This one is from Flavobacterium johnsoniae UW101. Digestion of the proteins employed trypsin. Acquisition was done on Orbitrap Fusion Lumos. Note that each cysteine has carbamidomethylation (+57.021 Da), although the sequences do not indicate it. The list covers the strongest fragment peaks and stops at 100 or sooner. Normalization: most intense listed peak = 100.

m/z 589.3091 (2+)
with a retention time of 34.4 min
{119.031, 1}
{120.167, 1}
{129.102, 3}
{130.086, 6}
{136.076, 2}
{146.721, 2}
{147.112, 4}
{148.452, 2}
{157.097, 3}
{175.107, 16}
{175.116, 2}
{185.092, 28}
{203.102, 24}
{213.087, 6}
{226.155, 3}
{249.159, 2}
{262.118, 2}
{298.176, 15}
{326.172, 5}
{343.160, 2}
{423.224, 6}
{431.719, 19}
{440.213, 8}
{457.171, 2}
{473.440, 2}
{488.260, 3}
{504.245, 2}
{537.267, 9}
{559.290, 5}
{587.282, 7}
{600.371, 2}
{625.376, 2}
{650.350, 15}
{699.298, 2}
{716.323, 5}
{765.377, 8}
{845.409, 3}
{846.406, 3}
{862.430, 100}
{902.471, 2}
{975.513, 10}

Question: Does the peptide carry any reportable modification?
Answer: No.

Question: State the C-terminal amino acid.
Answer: It is lysine (K).

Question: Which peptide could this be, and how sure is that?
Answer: TTIPDINFEK [0.99]

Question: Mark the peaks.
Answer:
- 147.11: y1
- 423.22: y3
- 537.27: y4
- 650.35: y5
- 765.38: y6
- 862.43: y7
- 431.72: y7++
- 975.51: y8
- 488.26: y8++
- 203.10: b2
- 129.10: y1-H2O
- 130.09: y1-NH3
- 845.41: y7-NH3
- 185.09: b2-H2O
- 298.18: b3-H2O
- 175.11: a2
- 213.09: PD internal
- 262.12: NF internal
- 326.17: IPD internal
- 343.16: DIN internal
- 440.21: PDIN internal
- 504.25: INFE internal
- 587.28: PDINF internal
- 716.32: PDINFE internal
- 846.41: y7-NH3 iso1

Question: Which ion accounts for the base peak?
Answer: The ion y7 gives the peak at m/z 862.430; it corresponds to the last 7 residues (PDINFEK), charge 1+.

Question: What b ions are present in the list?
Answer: b2.

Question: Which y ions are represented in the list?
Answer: y1, y3, y4, y5, y6, y7 and y8.

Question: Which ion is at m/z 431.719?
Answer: The ion observed at m/z 431.719 is y7++. It represents the last 7 residues (PDINFEK), charge 2+.